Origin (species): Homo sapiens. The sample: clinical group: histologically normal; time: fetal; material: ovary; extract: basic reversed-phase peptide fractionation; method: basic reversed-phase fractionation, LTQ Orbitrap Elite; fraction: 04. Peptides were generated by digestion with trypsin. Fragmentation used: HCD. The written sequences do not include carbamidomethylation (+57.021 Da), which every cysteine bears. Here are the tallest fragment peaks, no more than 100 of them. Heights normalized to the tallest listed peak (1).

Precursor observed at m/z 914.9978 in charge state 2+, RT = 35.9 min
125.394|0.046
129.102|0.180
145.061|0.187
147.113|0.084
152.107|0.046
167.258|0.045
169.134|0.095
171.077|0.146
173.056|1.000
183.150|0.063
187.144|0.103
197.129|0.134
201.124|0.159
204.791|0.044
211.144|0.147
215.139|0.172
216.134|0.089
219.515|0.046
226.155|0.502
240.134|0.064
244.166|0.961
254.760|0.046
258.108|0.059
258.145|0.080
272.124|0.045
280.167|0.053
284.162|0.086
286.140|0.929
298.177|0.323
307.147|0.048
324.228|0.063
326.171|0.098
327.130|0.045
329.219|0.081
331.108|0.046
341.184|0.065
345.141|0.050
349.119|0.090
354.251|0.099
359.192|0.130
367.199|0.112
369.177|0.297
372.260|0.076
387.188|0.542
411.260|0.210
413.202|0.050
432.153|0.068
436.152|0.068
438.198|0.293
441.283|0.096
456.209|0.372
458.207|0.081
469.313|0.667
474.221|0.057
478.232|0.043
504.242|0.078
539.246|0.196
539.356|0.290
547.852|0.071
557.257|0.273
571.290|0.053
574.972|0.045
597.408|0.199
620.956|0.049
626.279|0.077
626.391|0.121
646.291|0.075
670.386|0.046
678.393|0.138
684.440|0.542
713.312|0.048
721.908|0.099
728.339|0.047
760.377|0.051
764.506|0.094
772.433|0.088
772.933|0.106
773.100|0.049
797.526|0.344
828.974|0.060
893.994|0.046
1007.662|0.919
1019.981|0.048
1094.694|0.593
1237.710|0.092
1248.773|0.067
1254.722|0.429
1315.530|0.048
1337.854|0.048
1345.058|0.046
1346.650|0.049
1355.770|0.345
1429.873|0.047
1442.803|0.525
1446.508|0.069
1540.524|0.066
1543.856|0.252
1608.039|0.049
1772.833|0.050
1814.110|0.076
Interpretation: [Carbamyl]-ELTSTCSPIISKPKPK (0.99)
PTMs: carbamylation on the N-terminus
Chemical formula: C79H137N21O26S
Mass error: +2.5 ppm
Explained intensity: 80%
Backbone bonds with an ion: 14 of 15
From protein: Heat shock 70 kDa protein 4 (HSPA4, P34932)
Taxon: Homo sapiens
Measured neutral mass: 1827.981 Da
Order taken from the database: P8-I9
Peaks accounted for:
* 147.113 = y1
* 244.166 = y2
* 372.260 = y3
* 469.313 = y4
* 597.408 = y5
* 684.440 = y6
* 797.526 = y7
* 1007.662 = y9
* 1094.694 = y10
* 547.852 = y10++
* 1254.722 = y11
* 1355.770 = y12
* 678.393 = y12++
* 1442.803 = y13
* 721.908 = y13++
* 1543.856 = y14
* 772.433 = y14++
* 828.974 = y15++
* 173.056 = b1
* 286.140 = b2
* 387.188 = b3
* 474.221 = b4
* 129.102 = y1-H2O
* 226.155 = y2-H2O
* 354.251 = y3-H2O
* 1237.710 = y11-NH3
* 369.177 = b3-H2O
* 456.209 = b4-H2O
* 557.257 = b5-H2O
* 145.061 = a1
* 258.145 = a2
* 359.192 = a3
* 183.150 = int. PI-CO
* 187.144 = int. LT-CO
* 197.129 = int. LT-H2O
* 201.124 = int. IS
* 211.144 = int. PI
* 215.139 = int. LT
* 216.134 = int. SK
* 280.167 = int. SPI-H2O
* 298.177 = int. SPI
* 324.228 = int. PII
* 329.219 = int. ISK
* 331.108 = int. STC-H2O
* 349.119 = int. STC
* 411.260 = int. SPII
* 436.152 = int. STCS
* 441.283 = int. SKPK
* 458.207 = int. CSPI
* 539.356 = int. PIISK
* 772.933 = y14++ iso1